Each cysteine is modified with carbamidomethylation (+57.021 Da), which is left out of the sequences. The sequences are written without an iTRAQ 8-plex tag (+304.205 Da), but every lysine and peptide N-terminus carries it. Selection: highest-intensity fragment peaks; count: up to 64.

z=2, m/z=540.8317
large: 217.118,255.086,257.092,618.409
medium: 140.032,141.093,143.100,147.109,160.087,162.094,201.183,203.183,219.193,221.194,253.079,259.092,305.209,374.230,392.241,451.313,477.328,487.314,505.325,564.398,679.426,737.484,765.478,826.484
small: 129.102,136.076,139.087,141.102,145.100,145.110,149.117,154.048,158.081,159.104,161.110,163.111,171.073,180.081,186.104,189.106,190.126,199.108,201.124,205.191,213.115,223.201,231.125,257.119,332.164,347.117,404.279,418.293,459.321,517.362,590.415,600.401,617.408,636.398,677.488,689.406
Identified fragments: 217.118: y2+; 392.241: b1+; 505.325: b2+; 618.409: b3+; 765.478: b4+; 199.108: y2-H2O+; 487.314: b2-H2O+; 600.401: b3-H2O+; 477.328: a2+; 590.415: a3+; 737.484: a4+; 305.209: cleaved tag
Interpretation: SILFVPT
Assignment confidence: 0.95
Close rivals: nothing close
Modified residues: only the fixed ones; Monoisotopic mass: 1079.6534 Da; Mass error: -4.2 ppm; Intensity explained: 32%; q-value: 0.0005; Measured neutral mass: 1079.649 Da; Peptide ends: one end was not made by the enzyme

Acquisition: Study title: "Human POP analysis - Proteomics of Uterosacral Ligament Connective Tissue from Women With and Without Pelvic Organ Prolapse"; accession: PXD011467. Organism of origin: Homo sapiens. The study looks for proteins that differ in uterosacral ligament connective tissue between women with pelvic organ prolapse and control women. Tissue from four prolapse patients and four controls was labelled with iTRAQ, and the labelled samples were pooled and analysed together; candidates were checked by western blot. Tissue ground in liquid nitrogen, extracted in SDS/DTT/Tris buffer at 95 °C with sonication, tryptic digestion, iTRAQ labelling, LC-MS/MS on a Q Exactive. Sample conditions: material: uterosacral ligament connective tissue. Peptides were generated by digestion with trypsin. The spectra were recorded on Q Exactive.